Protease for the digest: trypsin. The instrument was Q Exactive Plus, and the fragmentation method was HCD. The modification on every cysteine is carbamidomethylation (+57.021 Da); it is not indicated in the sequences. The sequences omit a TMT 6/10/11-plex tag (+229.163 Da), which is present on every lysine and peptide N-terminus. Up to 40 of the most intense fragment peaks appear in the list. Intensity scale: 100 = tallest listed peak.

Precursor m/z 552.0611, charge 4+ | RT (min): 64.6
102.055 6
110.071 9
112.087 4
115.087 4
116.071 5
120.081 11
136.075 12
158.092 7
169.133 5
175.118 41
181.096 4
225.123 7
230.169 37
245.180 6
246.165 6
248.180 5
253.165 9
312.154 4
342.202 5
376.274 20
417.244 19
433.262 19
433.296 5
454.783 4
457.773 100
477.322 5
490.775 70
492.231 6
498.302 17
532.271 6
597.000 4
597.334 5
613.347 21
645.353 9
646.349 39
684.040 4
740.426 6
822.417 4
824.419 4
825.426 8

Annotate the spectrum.
102.055: imm. E
112.087: imm. R-NH3
136.075: imm. Y
158.092: y1-NH3
175.118: y1
230.169: intact tag
312.154: int. DPV
342.202: int. LDI
417.244: y3
433.262: b3(2+)
457.773: y7(2+)
490.775: b4(2+)
498.302: int. DLRL
532.271: y4
597.000: b11(3+)
597.334: b11(3+) M+1
613.347: y10(2+)
645.353: y5
646.349: b7(2+)

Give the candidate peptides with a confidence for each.
#1 YKDDPVDLRLDIER | 0.99

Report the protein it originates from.
Thyroid hormone receptor-associated protein 3 (Thrap3, Q569Z6), residues 707 to 720.

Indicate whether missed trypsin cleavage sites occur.
Count: 2. Location: after K2 and R9.

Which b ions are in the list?
b3, b4, b7 and b11.

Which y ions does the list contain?
y1, y3, y4, y5, y7 and y10.